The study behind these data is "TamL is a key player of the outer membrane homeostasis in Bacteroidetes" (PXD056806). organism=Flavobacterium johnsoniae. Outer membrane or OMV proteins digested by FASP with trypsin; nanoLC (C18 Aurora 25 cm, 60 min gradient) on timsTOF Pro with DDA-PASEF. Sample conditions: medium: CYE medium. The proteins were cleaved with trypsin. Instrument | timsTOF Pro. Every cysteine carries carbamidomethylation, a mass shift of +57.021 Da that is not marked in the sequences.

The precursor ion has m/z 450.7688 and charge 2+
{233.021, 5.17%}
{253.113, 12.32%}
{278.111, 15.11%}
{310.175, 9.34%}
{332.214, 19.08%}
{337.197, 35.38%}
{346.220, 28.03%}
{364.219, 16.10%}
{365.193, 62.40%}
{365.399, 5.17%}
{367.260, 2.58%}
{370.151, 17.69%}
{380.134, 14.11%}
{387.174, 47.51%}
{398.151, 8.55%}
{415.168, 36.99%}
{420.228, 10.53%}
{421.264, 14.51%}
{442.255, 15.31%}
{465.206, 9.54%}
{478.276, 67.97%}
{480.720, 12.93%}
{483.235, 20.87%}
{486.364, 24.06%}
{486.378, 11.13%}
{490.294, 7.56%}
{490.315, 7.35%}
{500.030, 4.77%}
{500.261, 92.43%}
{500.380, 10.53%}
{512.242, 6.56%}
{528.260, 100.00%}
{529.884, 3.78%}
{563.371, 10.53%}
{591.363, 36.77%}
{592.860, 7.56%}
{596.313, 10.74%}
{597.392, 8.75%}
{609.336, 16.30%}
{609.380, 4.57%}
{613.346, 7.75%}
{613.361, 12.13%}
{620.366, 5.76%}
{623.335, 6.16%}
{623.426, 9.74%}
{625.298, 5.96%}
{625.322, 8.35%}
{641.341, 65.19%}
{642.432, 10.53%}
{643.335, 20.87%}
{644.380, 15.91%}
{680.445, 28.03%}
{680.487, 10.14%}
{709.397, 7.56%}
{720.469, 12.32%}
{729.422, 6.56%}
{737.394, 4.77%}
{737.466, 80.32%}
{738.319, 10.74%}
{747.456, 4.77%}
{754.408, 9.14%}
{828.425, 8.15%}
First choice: YGGHLILK
Est. probability: 99%
Other contenders: none in contention
PTMs: none
Chemical formula: C43H69N11O10
Error: +0.2 ppm
Share of listed intensity explained: 51%
Cleavages seen: 6 of 7
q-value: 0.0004
Neutral mass: 899.523 Da
Fragment matches: y4 (486.364), y5 (623.426), y6 (680.445), y7 (737.466), b3 (278.111), b4 (415.168), b5 (528.260), b6 (641.341), y6-NH3^2 (332.214), b6-H2O (623.335), a4 (387.174), a5 (500.261), a6 (613.346), p-NH3^2 (442.255), internal-GGHL (365.193)